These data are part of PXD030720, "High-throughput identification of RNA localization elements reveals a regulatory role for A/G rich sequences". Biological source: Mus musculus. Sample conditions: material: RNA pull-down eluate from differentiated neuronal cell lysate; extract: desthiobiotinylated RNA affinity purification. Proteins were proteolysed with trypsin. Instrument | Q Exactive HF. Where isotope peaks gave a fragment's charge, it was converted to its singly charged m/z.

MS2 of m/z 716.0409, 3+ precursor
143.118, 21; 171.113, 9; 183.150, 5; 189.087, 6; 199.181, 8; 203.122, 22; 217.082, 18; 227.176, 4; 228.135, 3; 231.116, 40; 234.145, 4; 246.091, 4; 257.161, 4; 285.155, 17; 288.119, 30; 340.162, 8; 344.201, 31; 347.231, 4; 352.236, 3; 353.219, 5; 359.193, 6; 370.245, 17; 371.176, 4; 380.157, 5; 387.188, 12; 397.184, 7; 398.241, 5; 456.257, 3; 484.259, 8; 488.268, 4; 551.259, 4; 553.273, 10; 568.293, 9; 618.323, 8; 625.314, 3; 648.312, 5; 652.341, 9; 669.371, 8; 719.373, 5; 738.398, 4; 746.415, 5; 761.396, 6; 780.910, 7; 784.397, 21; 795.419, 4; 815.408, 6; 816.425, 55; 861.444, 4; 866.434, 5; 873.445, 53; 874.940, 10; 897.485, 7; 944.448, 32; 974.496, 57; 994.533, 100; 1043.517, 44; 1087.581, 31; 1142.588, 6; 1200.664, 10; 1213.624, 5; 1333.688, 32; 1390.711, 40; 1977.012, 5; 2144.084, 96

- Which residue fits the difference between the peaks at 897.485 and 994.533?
  The observed gap, 97.048, agrees with the residue mass of proline (P), 97.053.

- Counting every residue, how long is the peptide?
  The peptide is 23 residues long.

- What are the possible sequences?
  GLGGIGMGLGPGGQPIDANHLSK
Confidence: very high

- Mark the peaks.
  143.118 a2 | 171.113 b2 | 228.135 b3 | 234.145 y2 | 246.091 int GMG | 257.161 a4 | 285.155 b4 | 340.162 int PGGQ | 347.231 y3 | 370.245 a5 | 398.241 b5 | 568.293 b7-H2O | 625.314 b8-H2O | 648.312 int PIDANH | 652.341 y6-NH3 | 669.371 y6 | 738.398 b9-H2O | 780.910 y16++ | 784.397 y7 | 795.419 b10-H2O | 866.434 y18-NH3++ | 874.940 y18++ | 897.485 y8 | 994.533 y9 | 1333.688 y13 | 1390.711 y14

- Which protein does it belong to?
  Heterogeneous nuclear ribonucleoprotein M (Hnrnpm, Q9D0E1), residues 299 to 321.

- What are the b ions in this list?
  b2, b3, b4 and b5.

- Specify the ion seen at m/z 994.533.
  At m/z 994.533: y9, corresponding to the last 9 residues (PIDANHLSK), charge 1+.